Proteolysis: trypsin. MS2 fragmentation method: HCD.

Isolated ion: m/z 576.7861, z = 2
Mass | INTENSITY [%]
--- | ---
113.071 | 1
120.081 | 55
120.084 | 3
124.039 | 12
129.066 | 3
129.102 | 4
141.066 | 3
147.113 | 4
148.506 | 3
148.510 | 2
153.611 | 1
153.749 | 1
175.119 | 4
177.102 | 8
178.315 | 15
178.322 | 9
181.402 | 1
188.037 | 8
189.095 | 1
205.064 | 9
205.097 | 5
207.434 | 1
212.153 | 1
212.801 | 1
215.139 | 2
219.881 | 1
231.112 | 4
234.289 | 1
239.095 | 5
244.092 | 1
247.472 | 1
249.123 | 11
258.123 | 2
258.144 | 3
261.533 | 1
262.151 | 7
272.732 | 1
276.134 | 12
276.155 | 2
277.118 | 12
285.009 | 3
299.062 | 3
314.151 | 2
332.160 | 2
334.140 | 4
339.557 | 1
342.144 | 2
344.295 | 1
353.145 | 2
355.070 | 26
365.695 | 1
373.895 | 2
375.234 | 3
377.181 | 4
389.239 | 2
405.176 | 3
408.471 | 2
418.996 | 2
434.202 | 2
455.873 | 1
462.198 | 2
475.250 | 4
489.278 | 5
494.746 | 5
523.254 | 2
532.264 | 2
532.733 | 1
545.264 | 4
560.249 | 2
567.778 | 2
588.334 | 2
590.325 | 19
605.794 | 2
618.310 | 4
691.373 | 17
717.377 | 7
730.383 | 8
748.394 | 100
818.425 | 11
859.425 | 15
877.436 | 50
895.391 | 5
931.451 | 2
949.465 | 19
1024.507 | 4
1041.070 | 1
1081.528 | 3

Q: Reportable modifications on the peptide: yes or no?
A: No, none to report.

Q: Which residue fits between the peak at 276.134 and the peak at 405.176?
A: A difference of 129.042 is observed; it matches glutamate (E), residue mass 129.043.

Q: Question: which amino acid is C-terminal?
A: Arginine (R)

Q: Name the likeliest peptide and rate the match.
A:
1) AGFEGTTNISR | confident

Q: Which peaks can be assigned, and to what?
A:
y_7 748.394
immonium F 120.081
y_8 877.436
y_5 590.325
y_6 691.373
y_8-H2O 859.425
b_3 276.134
int(FE) 277.118
int(FE-CO) 249.123
y_7-H2O 730.383
int(GF-CO) 177.102
y_2 262.151
y_4 489.278
int(GF) 205.097
y_1 175.119
int(GFE) 334.140
a_4 377.181
y_9 1024.507
y_3 375.234
y_10 1081.528
b_4 405.176
b_2 129.066
parent-H2O 2+ 567.778
b_3-H2O 258.123
y_10-H2O 2+ 532.264
a_5 434.202
b_5 462.198
y_7-H2O 2+ 365.695
Apparently also in the isolation window: GM(+15.99)MTVNDIEK, charge 2, m/z 577.26; its peaks: y_1 147.113, b_2 205.064, y_2 276.155, y_3 389.239, y_5 618.310, y_6 717.377, y_7 818.425, y_8 949.465